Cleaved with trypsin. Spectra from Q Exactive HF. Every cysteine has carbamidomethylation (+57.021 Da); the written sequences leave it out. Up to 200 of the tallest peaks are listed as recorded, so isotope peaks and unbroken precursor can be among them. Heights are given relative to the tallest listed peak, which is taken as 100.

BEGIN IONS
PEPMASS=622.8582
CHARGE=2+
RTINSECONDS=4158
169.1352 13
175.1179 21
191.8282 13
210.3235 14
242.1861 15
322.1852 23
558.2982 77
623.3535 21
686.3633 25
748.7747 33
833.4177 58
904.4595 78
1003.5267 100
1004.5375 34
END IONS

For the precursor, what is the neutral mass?
Result 1243.702 Da; calc: (m/z − 1.00728) × 2.

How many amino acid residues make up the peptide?
Its length is 11 residues.

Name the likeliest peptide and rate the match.
#1 KIVAFQPTNAR (0.99)

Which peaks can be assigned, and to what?
y1+ at 175.1179; y5+ at 558.2982; y6+ at 686.3633; y7+ at 833.4177; y8+ at 904.4595; y9+ at 1003.5267; b2+ at 242.1861; y9+ iso1 at 1004.5375

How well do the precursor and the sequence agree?
The calculated value is m/z 622.8591, and the resulting error is -1.5 ppm.

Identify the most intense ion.
The ion observed at m/z 1003.5267 is y9+. It represents the last 9 residues (VAFQPTNAR), charge 1+.

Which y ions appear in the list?
y1, y5, y6, y7, y8 and y9.